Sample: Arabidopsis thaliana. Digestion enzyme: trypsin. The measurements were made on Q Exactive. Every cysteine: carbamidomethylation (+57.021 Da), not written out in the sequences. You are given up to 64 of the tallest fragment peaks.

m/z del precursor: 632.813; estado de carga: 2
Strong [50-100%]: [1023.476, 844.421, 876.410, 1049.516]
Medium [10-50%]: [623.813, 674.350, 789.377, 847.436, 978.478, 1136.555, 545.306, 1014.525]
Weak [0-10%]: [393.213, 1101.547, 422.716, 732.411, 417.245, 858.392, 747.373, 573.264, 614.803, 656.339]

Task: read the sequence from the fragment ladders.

Since the precursor at m/z 632.813 has charge 2+, its neutral mass is 1263.611 Da.

y series | from C-terminus | start H2O + H+ (19.018):
y? 417.245: +398.227 = an open gap
y? 545.306: +128.061 = Q
y? 674.350: +129.044 = E
y? 789.377: +115.027 = D
y? 876.410: +87.033 = S
y? 1023.476: +147.066 = F
y? 1136.555: +113.079 = L/I
Delta mass, final y ion to intact peptide (MH+): 128.06 = Q

These steps get as far as QLFSDEQ<398.227>, leaving the gaps open. L is written for L/I.

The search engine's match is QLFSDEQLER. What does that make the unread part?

- LER: calculated 398.228, observed 398.227
The peptide's calculated mass is 1263.610 Da.

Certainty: very strong, 99%
Assigned peaks: 1023.476 (y8), 876.410 (y7), 623.813 (parent-H2O^2+), 674.350 (y5), 789.377 (y6), 1136.555 (y9), 545.306 (y4), 417.245 (y3), 858.392 (y7-H2O), 573.264 (b5-H2O), 656.339 (y5-H2O)